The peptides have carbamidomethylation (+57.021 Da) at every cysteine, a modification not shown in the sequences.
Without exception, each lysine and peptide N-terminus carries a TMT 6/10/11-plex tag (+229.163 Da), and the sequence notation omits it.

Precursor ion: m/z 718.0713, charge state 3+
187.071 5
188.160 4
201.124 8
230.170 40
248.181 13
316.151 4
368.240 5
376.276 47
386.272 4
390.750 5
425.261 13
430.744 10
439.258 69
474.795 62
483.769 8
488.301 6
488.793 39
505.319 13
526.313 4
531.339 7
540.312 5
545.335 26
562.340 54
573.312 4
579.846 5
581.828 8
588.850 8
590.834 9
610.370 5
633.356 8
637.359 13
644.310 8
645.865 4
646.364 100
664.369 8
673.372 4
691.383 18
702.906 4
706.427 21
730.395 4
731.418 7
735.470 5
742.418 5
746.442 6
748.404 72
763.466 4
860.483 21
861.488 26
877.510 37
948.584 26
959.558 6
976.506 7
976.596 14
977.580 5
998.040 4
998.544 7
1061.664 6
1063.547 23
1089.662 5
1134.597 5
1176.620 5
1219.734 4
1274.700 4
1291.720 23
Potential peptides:
* RYTLNVLSDLGEGEK	very high, 99%
Chemical formula: C89[13C]8H160N22[15N]2O30; Cleavages seen: 12 of 14; Observed mass: 2151.192 Da
What each peak is: int(GE) = 187.071; int(LS) = 201.124; tag ion = 230.170; int(LSD) = 316.151; y1 = 376.276; b1 = 386.272; b5-NH3^2+ = 430.744; b5^2+ = 439.258; b6^2+ = 488.793; y2 = 505.319; b7^2+ = 545.335; y3 = 562.340; b8-H2O^2+ = 579.846; b8^2+ = 588.850; b3-NH3 = 633.356; b9-H2O^2+ = 637.359; b9^2+ = 646.364; y4-H2O = 673.372; y4 = 691.383; b10^2+ = 702.906; y5-H2O = 730.395; b11^2+ = 731.418; a4 = 735.470; b4-NH3 = 746.442; y5 = 748.404; b4 = 763.466; b5-NH3 = 860.483; y6 = 861.488; b5 = 877.510; b6-NH3 = 959.558; y7 = 976.506; a7 = 1061.664; y8 = 1063.547; b7 = 1089.662; b9-NH3 = 1274.700; b9 = 1291.720

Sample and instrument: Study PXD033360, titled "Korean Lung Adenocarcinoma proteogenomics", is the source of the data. This one is from Homo sapiens. Experimental condition: material: lung tissue; clinical group: never-smoker lung adenocarcinoma without EGFR or ALK alteration; extract: tryptic peptides, high-pH reversed-phase fraction, global proteome; fraction: 23. The protease used was trypsin. Data were collected with HCD fragmentation on Q Exactive.